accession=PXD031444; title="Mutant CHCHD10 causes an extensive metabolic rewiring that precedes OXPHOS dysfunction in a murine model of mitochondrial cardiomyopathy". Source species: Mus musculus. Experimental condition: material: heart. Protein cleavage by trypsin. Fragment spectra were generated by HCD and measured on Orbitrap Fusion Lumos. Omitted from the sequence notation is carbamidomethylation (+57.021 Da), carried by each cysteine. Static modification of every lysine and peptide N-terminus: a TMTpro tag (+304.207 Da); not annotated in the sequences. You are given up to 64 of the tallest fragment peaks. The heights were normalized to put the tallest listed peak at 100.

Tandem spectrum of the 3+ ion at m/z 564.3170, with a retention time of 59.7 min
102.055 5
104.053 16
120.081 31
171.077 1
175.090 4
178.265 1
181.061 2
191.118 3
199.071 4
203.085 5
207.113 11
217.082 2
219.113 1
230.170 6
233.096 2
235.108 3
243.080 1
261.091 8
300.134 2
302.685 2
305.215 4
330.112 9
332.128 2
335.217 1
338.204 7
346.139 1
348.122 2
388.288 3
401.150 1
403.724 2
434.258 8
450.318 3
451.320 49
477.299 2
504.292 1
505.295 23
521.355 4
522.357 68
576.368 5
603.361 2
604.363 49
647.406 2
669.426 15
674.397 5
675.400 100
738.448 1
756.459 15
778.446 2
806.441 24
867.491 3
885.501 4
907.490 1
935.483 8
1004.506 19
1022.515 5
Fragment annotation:
451.32	y1 +K
522.36	y2 +A
669.43	y3 +F
335.22	y3++
756.46	y4 +S
885.50	y5 +E
434.26	b1 +E
505.30	b2 +A
604.36	b3 +V
675.40	b4 +A
806.44	b5 +M
935.48	b6 +E
1022.52	b7 +S
738.45	y4-H2O
867.49	y5-H2O
1004.51	b7-H2O
477.30	a2
576.37	a3
647.41	a4
778.45	a5
907.49	a6
175.09	AM-CO internal
191.12	FA-CO internal
199.07	ES-H2O internal
203.09	AM internal
207.11	SF-CO internal
217.08	ES internal
219.11	FA internal
233.10	ME-CO internal
235.11	SF internal
243.08	ME-H2O internal
261.09	ME internal
330.11	MES-H2O internal
332.13	AME internal
348.12	MES internal
102.06	imm(E)
104.05	imm(M)
120.08	imm(F)
305.22	cleaved tag
Best candidate: EAVAMESFAK, probability 0.99
Modified residues: only the fixed ones; Formula: C63[13C]14H125N13[15N]4O22S; Error: +2.1 ppm; Explained intensity: 92%; Organism: Mus musculus